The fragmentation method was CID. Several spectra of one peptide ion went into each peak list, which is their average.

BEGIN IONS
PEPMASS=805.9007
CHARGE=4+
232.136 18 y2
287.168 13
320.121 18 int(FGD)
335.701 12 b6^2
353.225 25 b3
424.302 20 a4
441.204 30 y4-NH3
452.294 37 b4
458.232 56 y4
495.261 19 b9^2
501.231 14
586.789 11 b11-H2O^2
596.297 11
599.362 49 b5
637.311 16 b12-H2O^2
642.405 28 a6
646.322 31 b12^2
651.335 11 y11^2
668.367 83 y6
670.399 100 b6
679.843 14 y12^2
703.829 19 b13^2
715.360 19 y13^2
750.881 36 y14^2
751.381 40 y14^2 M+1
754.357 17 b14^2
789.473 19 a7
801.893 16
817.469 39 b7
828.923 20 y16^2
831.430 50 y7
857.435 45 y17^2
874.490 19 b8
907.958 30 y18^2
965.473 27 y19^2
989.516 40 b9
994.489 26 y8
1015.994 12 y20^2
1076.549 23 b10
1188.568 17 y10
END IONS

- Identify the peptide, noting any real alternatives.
  RPVVFAFGDSNTDTGGVAAGLGHYYPLPEGR
Estimated probability: 99%

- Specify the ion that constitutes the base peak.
  The peak at m/z 670.399 belongs to b6, i.e. the first 6 residues (RPVVFA), charge 1+.

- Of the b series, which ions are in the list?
  b3, b4, b5, b6, b7, b8, b9, b10, b12, b13 and b14.

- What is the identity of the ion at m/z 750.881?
  The peak at m/z 750.881 is assigned to y14^2, which represents the last 14 residues (AAGLGHYYPLPEGR), charge 2+.

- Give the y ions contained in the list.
  y2, y4, y6, y7, y8, y10, y11, y12, y13, y14, y16, y17, y18, y19 and y20.